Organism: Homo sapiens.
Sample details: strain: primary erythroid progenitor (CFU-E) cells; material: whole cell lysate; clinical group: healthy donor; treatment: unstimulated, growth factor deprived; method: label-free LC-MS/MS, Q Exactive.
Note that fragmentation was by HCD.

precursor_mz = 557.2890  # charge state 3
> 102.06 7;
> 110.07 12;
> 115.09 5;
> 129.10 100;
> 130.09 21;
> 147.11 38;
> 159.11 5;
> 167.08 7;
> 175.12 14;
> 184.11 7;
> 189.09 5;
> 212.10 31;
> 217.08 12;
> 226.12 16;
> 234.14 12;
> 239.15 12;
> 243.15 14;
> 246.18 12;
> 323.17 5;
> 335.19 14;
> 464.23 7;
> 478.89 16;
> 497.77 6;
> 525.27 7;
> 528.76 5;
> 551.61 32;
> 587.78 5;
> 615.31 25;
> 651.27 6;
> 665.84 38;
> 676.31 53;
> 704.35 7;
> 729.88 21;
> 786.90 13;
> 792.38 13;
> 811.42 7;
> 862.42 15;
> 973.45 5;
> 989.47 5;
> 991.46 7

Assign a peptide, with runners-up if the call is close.
1. PNKGVGQANKPDETSK [very high, 99%]

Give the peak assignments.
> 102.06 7 immonium E;
> 110.07 12 unassigned;
> 115.09 5 unassigned;
> 129.10 100 y1-18;
> 130.09 21 y1-17;
> 147.11 38 y1;
> 159.11 5 unassigned;
> 167.08 7 unassigned;
> 175.12 14 unassigned;
> 184.11 7 a2;
> 189.09 5 int. TS;
> 212.10 31 b2;
> 217.08 12 unassigned;
> 226.12 16 unassigned;
> 234.14 12 y2;
> 239.15 12 unassigned;
> 243.15 14 int. NK;
> 246.18 12 unassigned;
> 323.17 5 b3-17;
> 335.19 14 y3;
> 464.23 7 y4;
> 478.89 16 unassigned;
> 497.77 6 b10(2+);
> 525.27 7 unassigned;
> 528.76 5 unassigned;
> 551.61 32 precursor-17(3+);
> 587.78 5 y11(2+);
> 615.31 25 unassigned;
> 651.27 6 unassigned;
> 665.84 38 y13(2+);
> 676.31 53 y6;
> 704.35 7 unassigned;
> 729.88 21 y14(2+);
> 786.90 13 y15(2+);
> 792.38 13 unassigned;
> 811.42 7 unassigned;
> 862.42 15 unassigned;
> 973.45 5 unassigned;
> 989.47 5 unassigned;
> 991.46 7 unassigned